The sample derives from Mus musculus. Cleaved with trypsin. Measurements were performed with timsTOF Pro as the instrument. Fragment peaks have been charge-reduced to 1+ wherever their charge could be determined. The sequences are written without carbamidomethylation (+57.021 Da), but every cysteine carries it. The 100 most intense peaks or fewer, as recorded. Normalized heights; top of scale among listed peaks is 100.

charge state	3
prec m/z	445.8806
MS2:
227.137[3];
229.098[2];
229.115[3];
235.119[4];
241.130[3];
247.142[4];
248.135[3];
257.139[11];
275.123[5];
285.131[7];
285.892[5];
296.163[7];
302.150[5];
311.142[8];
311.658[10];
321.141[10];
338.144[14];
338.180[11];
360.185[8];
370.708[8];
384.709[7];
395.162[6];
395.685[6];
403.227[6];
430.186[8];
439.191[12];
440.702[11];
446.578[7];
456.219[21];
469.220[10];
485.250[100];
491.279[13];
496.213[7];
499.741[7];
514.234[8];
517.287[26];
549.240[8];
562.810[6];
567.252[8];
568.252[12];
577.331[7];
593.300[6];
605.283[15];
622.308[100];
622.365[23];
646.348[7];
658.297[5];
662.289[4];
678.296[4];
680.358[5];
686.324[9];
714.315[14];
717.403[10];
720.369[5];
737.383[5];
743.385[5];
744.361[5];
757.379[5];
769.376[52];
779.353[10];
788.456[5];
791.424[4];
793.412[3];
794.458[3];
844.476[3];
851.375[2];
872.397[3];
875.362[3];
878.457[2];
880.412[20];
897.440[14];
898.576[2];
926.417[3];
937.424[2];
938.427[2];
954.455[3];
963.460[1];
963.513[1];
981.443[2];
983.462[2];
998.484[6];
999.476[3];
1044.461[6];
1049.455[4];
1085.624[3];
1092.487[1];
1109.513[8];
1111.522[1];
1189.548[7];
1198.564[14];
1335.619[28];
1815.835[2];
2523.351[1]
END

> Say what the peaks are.
257.14 (int. FH-CO), 275.12 (b(5)-H2O^2+), 285.13 (int. FH), 311.66 (y(4)^2+), 338.14 (b(3)), 338.18 (y(2)), 439.19 (b(4)), 440.70 (y(6)-NH3^2+), 485.25 (y(3)), 499.74 (y(7)^2+), 549.24 (b(5)-H2O), 567.25 (b(5)), 605.28 (y(4)-NH3), 622.31 (y(4)), 686.32 (a(6)), 714.32 (b(6)), 769.38 (y(5)), 851.38 (b(7)), 880.41 (y(6)-NH3), 897.44 (y(6)), 981.44 (y(7)-NH3), 998.48 (y(7)), 1109.51 (y(8)-H2O), 1198.56 (y(9)), 1335.62 (precursor)

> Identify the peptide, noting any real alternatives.
1. HAETQFHFYR [confident]